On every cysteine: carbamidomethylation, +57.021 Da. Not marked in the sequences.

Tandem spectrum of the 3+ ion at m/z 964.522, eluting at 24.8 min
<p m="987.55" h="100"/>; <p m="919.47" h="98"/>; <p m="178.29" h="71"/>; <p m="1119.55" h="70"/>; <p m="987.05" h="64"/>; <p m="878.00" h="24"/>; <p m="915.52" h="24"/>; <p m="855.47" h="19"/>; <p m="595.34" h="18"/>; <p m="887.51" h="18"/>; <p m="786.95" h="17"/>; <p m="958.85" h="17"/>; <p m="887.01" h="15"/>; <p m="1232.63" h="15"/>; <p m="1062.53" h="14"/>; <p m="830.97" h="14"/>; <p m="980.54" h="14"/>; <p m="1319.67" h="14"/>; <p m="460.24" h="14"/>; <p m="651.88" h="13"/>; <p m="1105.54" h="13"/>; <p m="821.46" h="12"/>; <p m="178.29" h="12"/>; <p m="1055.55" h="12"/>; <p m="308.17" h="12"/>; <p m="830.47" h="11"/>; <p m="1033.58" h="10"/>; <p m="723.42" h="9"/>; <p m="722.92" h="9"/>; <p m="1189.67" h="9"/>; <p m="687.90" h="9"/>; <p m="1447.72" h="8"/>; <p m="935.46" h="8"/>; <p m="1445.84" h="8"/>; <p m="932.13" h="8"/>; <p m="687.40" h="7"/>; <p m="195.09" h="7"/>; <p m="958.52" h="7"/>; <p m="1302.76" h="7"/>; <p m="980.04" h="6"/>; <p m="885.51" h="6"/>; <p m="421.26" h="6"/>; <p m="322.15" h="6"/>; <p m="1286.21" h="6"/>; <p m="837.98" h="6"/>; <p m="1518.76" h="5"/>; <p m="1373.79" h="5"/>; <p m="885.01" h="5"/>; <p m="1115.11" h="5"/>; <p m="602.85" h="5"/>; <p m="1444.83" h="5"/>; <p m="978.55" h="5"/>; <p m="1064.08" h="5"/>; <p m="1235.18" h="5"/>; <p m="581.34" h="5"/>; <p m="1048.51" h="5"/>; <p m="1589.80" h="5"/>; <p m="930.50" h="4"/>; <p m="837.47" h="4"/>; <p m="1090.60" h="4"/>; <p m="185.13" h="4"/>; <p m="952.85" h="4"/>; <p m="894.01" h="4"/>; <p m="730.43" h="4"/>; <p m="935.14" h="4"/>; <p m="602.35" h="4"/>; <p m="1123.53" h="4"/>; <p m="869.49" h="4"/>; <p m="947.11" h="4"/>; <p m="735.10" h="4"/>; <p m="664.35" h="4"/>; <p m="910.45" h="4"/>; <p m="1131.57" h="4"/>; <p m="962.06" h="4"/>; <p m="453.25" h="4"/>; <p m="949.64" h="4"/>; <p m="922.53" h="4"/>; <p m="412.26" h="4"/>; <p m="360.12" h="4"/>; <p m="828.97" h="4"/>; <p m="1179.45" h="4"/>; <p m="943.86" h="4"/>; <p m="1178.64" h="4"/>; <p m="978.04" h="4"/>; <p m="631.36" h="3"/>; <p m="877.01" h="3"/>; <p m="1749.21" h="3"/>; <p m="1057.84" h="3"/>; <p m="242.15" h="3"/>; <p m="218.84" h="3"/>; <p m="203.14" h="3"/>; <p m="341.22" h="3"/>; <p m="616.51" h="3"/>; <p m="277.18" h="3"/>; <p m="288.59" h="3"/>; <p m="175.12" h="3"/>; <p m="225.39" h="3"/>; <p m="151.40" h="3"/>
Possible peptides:
- GHIINKGEAIGVIAAQSIGE[+14.0157]PGTQLTM[+15.9949]R (90%)
Modifications: methylation on E20 and oxidation on M27
Elemental formula: C124H211N37O40S
Calculated mass: 2890.5335 Da
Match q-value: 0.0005
Source protein: DNA-directed RNA polymerase subunit beta' (rpoC, P0A8T8)
Measured neutral mass: 2890.544 Da
Residues whose order the peaks leave open: G1-H2, N5-I10, P21-G22
Assigned peaks: 987.55 is b20(2+) 13C | 919.47 is y8 | 1119.55 is y10 | 987.05 is b20(2+) | 878.00 is b18-18(2+) | 915.52 is b19(2+) | 855.47 is y8-64 | 595.34 is b12(2+) | 887.51 is b18(2+) 13C | 786.95 is b16(2+) | 958.85 is precursor-17(3+) | 887.01 is b18(2+) | 1232.63 is y11 | 1062.53 is y9 | 830.97 is b17(2+) 13C | 1319.67 is y12 | 460.24 is y8(2+) | 651.88 is b13(2+) | 821.46 is b17-18(2+) | 1055.55 is y10-64 | 308.17 is b3 | 830.47 is b17(2+) | 1033.58 is b10 | 723.42 is b15(2+) 13C | 722.92 is b15(2+) | 1189.67 is b12 | 687.90 is b14(2+) 13C | 1447.72 is y13 | 1445.84 is b15 13C | 687.40 is b14(2+) | 195.09 is b2 | 958.52 is precursor-18(3+) | 1302.76 is b13 | 421.26 is b4 | 322.15 is y2 | 1518.76 is y14 | 1373.79 is b14 | 1444.83 is b15 | 978.55 is b20-18(2+) 13C | 1064.08 is b22(2+) | 1235.18 is b25(2+) | 1589.80 is y15 | 1090.60 is b11 | 185.13 is int. AI | 664.35 is y5 | 1178.64 is b24(2+) | 978.04 is b20-18(2+) | 242.15 is int. QL | 341.22 is int. IIN | 175.12 is y1

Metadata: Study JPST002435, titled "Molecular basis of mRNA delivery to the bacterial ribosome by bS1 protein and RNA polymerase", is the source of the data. Source organism: Escherichia coli. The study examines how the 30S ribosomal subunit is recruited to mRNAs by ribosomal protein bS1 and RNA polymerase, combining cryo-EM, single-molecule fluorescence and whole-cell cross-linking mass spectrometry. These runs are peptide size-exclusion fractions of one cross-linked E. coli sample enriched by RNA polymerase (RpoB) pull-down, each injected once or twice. Experimental condition: fraction: peptide SEC fraction 6. Proteins were cut into peptides with trypsin. For these measurements the instrument was Orbitrap Fusion Lumos and fragmentation was done by HCD.